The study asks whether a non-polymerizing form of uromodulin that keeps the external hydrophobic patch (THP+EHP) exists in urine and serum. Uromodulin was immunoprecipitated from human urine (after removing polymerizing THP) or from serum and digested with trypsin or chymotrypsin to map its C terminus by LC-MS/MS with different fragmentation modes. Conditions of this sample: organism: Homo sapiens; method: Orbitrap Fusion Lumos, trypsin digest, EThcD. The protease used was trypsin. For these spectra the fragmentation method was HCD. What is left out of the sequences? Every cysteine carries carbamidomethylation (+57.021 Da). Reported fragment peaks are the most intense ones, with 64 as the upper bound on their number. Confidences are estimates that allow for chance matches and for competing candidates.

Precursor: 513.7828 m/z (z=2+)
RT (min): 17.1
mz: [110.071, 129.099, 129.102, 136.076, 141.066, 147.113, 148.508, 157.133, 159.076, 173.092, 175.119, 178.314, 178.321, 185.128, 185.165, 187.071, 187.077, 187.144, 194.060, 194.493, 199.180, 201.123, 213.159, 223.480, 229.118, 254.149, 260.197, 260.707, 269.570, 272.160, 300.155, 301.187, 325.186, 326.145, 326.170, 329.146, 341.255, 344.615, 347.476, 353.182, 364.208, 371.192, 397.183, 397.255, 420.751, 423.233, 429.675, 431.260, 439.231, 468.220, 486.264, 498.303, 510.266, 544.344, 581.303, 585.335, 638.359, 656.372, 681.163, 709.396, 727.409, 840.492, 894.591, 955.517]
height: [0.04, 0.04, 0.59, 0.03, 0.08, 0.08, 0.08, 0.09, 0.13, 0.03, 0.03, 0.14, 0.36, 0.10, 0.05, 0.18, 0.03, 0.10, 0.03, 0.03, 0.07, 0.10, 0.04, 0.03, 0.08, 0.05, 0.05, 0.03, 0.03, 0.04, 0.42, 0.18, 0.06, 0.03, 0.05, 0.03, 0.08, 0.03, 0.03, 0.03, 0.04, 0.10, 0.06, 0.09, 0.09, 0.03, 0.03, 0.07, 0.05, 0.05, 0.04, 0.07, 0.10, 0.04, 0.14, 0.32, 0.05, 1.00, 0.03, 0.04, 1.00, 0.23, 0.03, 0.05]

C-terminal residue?
Lysine, K.

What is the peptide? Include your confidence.
* ADLAASTHLK - 99%

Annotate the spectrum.
immonium H (110.071), y1-18 (129.102), y1 (147.113), int LA-28 (157.133), a2 (159.076), int LA (185.128), b2 (187.071), int DL-28 (201.123), int DL (229.118), y2 (260.197), a3 (272.160), b3 (300.155), int STH (326.145), b4-18 (353.182), y7^2+ (364.208), b4 (371.192), int ASTH (397.183), y3 (397.255), y8^2+ (420.751), int STHL (439.231), y4 (498.303), y5 (585.335), y6-18 (638.359), y6 (656.372), y7-18 (709.396), y7 (727.409), y8 (840.492), y9 (955.517)